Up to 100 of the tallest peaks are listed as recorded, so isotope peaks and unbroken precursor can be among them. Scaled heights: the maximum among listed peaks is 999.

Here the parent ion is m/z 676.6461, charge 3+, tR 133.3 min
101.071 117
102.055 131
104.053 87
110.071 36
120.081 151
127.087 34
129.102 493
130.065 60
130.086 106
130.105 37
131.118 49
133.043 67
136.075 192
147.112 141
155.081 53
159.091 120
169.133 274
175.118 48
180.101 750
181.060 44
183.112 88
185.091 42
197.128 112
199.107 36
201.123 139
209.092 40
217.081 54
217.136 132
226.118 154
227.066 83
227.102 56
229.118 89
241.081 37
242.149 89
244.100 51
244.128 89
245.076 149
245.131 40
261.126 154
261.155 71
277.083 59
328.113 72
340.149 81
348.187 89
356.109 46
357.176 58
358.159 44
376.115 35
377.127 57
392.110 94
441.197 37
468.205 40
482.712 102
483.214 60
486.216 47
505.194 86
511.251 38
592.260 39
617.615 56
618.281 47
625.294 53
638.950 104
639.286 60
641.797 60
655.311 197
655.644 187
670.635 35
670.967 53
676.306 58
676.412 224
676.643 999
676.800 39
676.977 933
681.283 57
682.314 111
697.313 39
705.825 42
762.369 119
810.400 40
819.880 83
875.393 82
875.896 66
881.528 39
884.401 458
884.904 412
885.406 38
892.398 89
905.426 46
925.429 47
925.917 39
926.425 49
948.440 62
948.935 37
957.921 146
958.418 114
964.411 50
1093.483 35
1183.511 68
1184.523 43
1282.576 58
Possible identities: {"LM(+15.99)EDLQVEEDKGNYSNK": "99%"}
Precursor error: +0.6 ppm | Bonds covered: 15 of 16 | Organism: Brugia malayi
What each peak is:
  676.643 parent^3+
  676.977 parent^3+ isotope
  129.102 y1-H2O
  655.311 parent-CH4SO^3+
  136.075 imm(Y)
  655.644 parent-CH4SO^3+ isotope
  261.126 b2
  957.921 y16^2+
  147.112 y1
  102.055 imm(E)
  762.369 y13^2+
  101.071 imm(Q)
  958.418 y16^2+ isotope
  197.128 b2-CH4SO
  682.314 y6
  130.086 y1-NH3
  638.950 y16^3+
  392.110 internal-M(+15.99)ED
  348.187 y3
  244.128 y2-NH3
  104.053 imm(M)
  505.194 b4
  819.880 y14^2+
  875.393 b15-H2O^2+
  340.149 internal-EDL-H2O
  261.155 y2
  1183.511 y10
  875.896 b15-H2O^2+ isotope
  641.797 y11^2+
  639.286 y16^3+ isotope
  1282.576 y11
  357.176 internal-DLQ
  670.967 parent-NH3^3+
  625.294 y5
  926.425 y16-CH4SO^2+ isotope
  618.281 b5
  925.429 y8
  486.216 internal-EDLQ
  358.159 internal-EDL
  1184.523 y10 isotope
  705.825 y12^2+
  810.400 y7
  925.917 y16-CH4SO^2+
  592.260 y10^2+
  697.313 y12-NH3^2+
  511.251 y4
  441.197 b4-CH4SO
  130.105 y1-H2O isotope
  670.635 parent-H2O^3+

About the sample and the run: The sample was sourced from Brugia malayi. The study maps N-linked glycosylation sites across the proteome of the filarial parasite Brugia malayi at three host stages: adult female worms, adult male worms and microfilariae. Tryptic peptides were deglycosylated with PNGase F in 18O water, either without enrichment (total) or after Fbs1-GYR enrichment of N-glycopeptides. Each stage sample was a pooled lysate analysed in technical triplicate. Sample details: material: whole worms; time: adult male; treatment: PNGase F deglycosylation in 18O water; extract: total tryptic peptides (no enrichment). The digestion used trypsin. The mass spectrometer was Q Exactive.